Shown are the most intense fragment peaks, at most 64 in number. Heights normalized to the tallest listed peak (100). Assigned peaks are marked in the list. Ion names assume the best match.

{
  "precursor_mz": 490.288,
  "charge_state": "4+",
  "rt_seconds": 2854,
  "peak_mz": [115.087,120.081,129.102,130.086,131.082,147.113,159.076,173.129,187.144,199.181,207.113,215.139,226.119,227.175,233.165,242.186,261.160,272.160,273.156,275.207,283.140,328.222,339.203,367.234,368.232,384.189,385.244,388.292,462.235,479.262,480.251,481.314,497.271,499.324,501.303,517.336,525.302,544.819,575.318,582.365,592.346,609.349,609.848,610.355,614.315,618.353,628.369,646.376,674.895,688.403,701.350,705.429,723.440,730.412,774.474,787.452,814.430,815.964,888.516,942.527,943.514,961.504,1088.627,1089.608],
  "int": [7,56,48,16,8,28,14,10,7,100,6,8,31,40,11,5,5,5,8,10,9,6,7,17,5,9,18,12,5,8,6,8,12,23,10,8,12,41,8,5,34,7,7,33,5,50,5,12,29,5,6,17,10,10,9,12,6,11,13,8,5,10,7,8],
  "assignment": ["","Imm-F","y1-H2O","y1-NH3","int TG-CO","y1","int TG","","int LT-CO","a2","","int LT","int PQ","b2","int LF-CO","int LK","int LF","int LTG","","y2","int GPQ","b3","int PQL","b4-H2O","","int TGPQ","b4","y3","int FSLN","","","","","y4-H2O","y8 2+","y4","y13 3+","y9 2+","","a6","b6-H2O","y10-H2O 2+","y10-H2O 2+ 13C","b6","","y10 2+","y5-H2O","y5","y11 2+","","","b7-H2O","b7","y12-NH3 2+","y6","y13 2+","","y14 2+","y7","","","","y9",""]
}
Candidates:
1. ILTGPQLFSLNKEELKK | high
Elemental formula: C90H152N22O26; Monoisotopic mass: 1957.1248 Da; Share of listed intensity explained: 87%; Bond coverage: 14 of 16; From protein: Epidermal growth factor receptor kinase substrate 8-like protein 2 (EPS8L2, Q9H6S3); Observed mass: 1957.123 Da; Order not shown by the fragments: P5-Q6

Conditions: The sample was taken from Homo sapiens. Ions fragmented via HCD.